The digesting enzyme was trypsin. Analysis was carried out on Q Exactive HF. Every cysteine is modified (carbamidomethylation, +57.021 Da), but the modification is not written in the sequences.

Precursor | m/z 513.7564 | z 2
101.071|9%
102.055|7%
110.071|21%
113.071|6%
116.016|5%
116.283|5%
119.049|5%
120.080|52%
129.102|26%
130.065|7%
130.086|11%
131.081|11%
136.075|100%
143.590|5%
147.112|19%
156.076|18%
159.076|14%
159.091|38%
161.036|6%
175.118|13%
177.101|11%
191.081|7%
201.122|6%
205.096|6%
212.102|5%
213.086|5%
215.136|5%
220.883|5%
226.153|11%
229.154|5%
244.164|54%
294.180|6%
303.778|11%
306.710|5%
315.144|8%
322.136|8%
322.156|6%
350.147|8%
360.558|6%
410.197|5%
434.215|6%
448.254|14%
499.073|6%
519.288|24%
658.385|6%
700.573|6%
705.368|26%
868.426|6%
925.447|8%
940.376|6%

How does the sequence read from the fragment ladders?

Given a precursor m/z of 513.7564 and a charge of 2+, the neutral mass equals 1025.498 Da.

y-ion series, C-terminus onward, starting at 19.018 (water plus a proton):
y1 147.112: +128.094 = K
y2 244.164: +97.052 = P
y4 448.254: +204.090 = possibly F + G
y5 519.288: +71.034 = A
y6 705.368: +186.080 = W
y7 868.426: +163.058 = Y
y8 925.447: +57.021 = G
Delta mass, final y ion to intact peptide (MH+): 101.06 = T

With a proton (1.007) as the starting point, the b ladder from the N-terminus reads:
b2 159.076: +158.069 = possibly A + S, or G + T
b3 322.136: +163.060 = Y

From these steps alone: TGYWA<gap 204.090>PK.

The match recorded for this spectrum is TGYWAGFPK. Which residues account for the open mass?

The gap of 204.090 is GF, calculated 204.090.
Its calculated mass is 1025.497 Da, and the precursor gives 1025.498.

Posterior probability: 99%
Matched peaks:
120.08 → imm F
129.10 → y1-H2O
130.09 → y1-NH3
131.08 → a2
136.08 → imm Y
147.11 → y1
159.08 → b2
159.09 → imm W
177.10 → internal GF-CO
205.10 → internal GF
226.15 → y2-H2O
244.16 → y2
315.14 → internal WAG
322.14 → b3
322.16 → internal YW-CO
350.15 → internal YW
448.25 → y4
519.29 → y5
705.37 → y6
868.43 → y7
925.45 → y8